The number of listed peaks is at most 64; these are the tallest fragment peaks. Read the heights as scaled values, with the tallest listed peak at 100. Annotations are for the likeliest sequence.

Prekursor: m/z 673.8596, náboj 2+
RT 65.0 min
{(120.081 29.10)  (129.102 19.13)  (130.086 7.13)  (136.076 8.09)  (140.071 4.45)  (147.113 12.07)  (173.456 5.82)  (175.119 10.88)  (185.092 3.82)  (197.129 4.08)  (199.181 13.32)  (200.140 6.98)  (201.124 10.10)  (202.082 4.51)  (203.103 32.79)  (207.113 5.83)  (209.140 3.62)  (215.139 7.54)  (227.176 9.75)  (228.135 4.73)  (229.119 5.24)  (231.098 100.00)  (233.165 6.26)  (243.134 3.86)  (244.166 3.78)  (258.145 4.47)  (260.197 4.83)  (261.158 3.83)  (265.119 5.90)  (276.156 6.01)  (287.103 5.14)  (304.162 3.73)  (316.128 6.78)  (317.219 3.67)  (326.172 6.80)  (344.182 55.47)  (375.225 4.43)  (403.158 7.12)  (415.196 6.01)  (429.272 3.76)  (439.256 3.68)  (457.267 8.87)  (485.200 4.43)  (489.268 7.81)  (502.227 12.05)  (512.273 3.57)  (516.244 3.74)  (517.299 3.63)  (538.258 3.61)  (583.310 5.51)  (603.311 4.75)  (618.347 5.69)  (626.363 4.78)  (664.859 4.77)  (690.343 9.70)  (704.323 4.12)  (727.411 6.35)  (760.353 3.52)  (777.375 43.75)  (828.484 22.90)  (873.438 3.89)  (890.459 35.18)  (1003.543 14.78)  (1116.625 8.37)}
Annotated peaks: 129.102: y1-H2O, 130.086: y1-NH3, 147.113: y1, 199.181: int LL-CO, 201.124: int IS, 202.082: int SN, 203.103: a2, 215.139: int EL-CO, 227.176: int LL, 229.119: int VE, 231.098: b2, 243.134: int EL, 258.145: y2-H2O, 276.156: y2, 316.128: int SNN, 326.172: b3-H2O, 344.182: b3, 375.225: y3, 403.158: int SSNN, 415.196: int SNNV, 429.272: a4, 439.256: b4-H2O, 457.267: b4, 489.268: y4, 603.311: y5, 664.859: parent-H2O^2, 690.343: y6, 760.353: y7-NH3, 777.375: y7, 873.438: y8-NH3, 890.459: y8, 1003.543: y9, 1116.625: y10
Ranking:
  TELLISSNNVEK (99%)
Modified residues: none; Theoretical neutral mass: 1345.7089 Da; Mass error: -3.2 ppm; Matched intensity: 70%; Cleavages seen: 10 of 11; Protein: ThiF family protein (HMPREF0397_0601, D5RBL6); Order not fixed by the main ion series: T1-E2
Likely co-fragmented peptide: FSNGNPLTAEAVK, charge 2, m/z 674.35; its peaks: 317.219: y3, 517.299: y5, 618.347: y6, 828.484: y8

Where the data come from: Source organism: Fusobacterium nucleatum subsp. nucleatum ATCC 23726. Recorded for this sample: strain: ATCC 23726; material: cells; genome: NZ_CP028109.1. The sample was digested using trypsin. The instrument was Orbitrap Fusion, and the fragmentation method was HCD.